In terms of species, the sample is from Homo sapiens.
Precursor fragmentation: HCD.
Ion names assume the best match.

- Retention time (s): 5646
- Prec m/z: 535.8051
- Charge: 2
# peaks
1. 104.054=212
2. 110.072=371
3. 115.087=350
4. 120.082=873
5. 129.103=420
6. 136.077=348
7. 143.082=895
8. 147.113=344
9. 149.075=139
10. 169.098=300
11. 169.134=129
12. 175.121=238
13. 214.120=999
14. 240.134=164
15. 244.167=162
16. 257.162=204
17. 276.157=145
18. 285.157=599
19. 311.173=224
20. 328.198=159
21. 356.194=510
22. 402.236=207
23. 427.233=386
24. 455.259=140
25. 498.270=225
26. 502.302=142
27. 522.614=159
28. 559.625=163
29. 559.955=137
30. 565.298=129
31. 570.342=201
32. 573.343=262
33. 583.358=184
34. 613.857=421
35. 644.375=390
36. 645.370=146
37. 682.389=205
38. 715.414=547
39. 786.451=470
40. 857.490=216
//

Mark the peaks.
147.113: y1; 502.302: y6; 573.343: y7; 644.375: y8; 715.414: y9; 786.451: y10; 857.490: y11; 143.082: b2; 214.120: b3; 285.157: b4; 356.194: b5; 427.233: b6; 498.270: b7; 129.103: y1-H2O; 115.087: a2; 257.162: a4; 328.198: a5

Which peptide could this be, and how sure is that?
1) AAAAAAAAAAAAAK, probability 0.99